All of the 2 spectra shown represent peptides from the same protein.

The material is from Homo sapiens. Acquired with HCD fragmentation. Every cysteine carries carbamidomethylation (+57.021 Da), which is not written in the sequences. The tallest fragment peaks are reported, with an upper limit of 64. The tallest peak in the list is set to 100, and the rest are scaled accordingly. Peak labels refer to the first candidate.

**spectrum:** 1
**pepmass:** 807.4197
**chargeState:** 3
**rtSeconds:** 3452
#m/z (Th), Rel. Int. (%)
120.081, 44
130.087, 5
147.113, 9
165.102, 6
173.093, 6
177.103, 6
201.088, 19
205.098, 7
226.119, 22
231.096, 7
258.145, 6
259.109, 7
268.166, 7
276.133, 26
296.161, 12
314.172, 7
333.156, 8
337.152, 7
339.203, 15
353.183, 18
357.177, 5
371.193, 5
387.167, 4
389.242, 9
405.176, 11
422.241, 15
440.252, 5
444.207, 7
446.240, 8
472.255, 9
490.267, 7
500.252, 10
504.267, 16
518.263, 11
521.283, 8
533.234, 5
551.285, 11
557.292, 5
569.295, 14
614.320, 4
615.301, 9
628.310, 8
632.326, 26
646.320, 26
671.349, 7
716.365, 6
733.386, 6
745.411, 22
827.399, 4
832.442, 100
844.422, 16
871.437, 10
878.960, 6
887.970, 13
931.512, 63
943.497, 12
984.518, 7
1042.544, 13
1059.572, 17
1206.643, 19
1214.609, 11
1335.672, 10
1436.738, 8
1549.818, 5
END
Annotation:
| m/z | ion |
|---|---|
| 147.113 | y1 |
| 389.242 | y3 |
| 504.267 | y4 |
| 632.326 | y5 |
| 745.411 | y6 |
| 832.442 | y7 |
| 931.512 | y8 |
| 1059.572 | y9 |
| 1206.643 | y10 |
| 1335.672 | y11 |
| 1436.738 | y12 |
| 1549.818 | y13 |
| 887.970 | y15++ |
| 201.088 | b2 |
| 314.172 | b3 |
| 371.193 | b4 |
| 518.263 | b5 |
| 646.320 | b6 |
| 871.437 | b8 |
| 984.518 | b9 |
| 1214.609 | b11 |
| 130.087 | y1-NH3 |
| 258.145 | y2-H2O |
| 614.320 | y5-H2O |
| 615.301 | y5-NH3 |
| 1042.544 | y9-NH3 |
| 521.283 | y9-H2O++ |
| 878.960 | y15-H2O++ |
| 296.161 | b3-H2O |
| 353.183 | b4-H2O |
| 500.252 | b5-H2O |
| 628.310 | b6-H2O |
| 173.093 | a2 |
| 490.267 | a5 |
| 177.103 | GF-CO internal |
| 205.098 | GF internal |
| 226.119 | QP internal |
| 276.133 | FQ internal |
| 333.156 | GFQ internal |
| 339.203 | PQL internal |
| 357.177 | LQD internal |
| 387.167 | EFQ-H2O internal |
| 405.176 | EFQ internal |
| 440.252 | PQLT internal |
| 444.207 | SLQD internal |
| 446.240 | IGFQ internal |
| 569.295 | PQLTE internal |
| 716.365 | PQLTEF internal |
| 120.081 | imm. F |
Best candidate: EAIGFQPQLTEFQVSLQDLEK
Conf.: confident, 99%

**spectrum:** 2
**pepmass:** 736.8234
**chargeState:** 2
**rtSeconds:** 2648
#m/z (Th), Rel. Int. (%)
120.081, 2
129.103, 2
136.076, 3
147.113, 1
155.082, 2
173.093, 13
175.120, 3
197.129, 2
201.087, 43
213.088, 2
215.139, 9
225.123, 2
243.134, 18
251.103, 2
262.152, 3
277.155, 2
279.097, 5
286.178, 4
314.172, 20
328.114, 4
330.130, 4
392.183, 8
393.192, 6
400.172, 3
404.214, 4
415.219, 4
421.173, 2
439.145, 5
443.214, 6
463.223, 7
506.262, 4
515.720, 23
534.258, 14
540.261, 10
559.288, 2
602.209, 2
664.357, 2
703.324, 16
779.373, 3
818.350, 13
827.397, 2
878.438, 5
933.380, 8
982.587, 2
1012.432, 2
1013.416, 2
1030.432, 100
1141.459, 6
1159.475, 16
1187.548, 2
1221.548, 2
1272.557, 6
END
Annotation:
| m/z | ion |
|---|---|
| 175.120 | y1 |
| 262.152 | y2 |
| 393.192 | y3 |
| 703.324 | y5 |
| 818.350 | y6 |
| 1030.432 | y8 |
| 515.720 | y8++ |
| 1159.475 | y9 |
| 1272.557 | y10 |
| 201.087 | b2 |
| 314.172 | b3 |
| 443.214 | b4 |
| 933.380 | b8 |
| 1141.459 | y9-H2O |
| 173.093 | a2 |
| 286.178 | a3 |
| 415.219 | a4 |
| 213.088 | PD internal |
| 215.139 | EI-CO internal |
| 225.123 | EI-H2O internal |
| 243.134 | EI internal |
| 251.103 | DY-CO internal |
| 279.097 | DY internal |
| 328.114 | PDD internal |
| 120.081 | imm. F |
| 136.076 | imm. Y |
Best candidate: AEIEPDDYFMSR
Conf.: confident, 99%

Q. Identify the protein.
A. Nuclease EXOG, mitochondrial (EXOG, Q9Y2C4).

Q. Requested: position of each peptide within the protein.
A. EAIGFQPQLTEFQVSLQDLEK (254-274), AEIEPDDYFMSR (335-346).

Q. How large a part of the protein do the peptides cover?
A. Covered: 33 of 368 residues = 9%.